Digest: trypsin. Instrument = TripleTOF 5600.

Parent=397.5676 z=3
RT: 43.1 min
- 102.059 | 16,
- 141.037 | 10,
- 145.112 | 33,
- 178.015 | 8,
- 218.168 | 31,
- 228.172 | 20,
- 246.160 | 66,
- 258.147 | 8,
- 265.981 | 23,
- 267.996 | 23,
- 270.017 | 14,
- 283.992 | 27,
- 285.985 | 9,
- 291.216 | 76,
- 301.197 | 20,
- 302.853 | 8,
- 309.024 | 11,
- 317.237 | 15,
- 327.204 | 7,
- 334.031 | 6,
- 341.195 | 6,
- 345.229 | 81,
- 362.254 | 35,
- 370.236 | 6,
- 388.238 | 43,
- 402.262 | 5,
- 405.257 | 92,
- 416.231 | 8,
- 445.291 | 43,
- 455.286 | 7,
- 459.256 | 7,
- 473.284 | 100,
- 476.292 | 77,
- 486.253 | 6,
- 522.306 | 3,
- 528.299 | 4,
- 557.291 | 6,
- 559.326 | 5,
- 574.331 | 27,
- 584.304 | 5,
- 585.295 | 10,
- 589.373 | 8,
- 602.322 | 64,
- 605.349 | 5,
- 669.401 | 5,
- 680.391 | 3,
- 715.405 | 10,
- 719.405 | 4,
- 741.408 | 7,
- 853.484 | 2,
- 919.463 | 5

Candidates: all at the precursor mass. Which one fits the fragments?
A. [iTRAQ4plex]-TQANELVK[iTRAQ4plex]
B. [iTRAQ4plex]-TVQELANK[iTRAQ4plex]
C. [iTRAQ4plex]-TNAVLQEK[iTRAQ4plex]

Final answer: B, [iTRAQ4plex]-TVQELANK[iTRAQ4plex]. Totals of matched b and y ions: 3 for A, 9 for B and 3 for C.

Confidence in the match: 99%
Assignments: 291.22 -> y1 | 405.26 -> y2 | 476.29 -> y3 | 589.37 -> y4 | 246.16 -> b1 | 345.23 -> b2 | 473.28 -> b3 | 602.32 -> b4 | 715.41 -> b5 | 388.24 -> y2-NH3 | 584.30 -> b4-H2O | 585.30 -> b4-NH3 | 445.29 -> a3 | 574.33 -> a4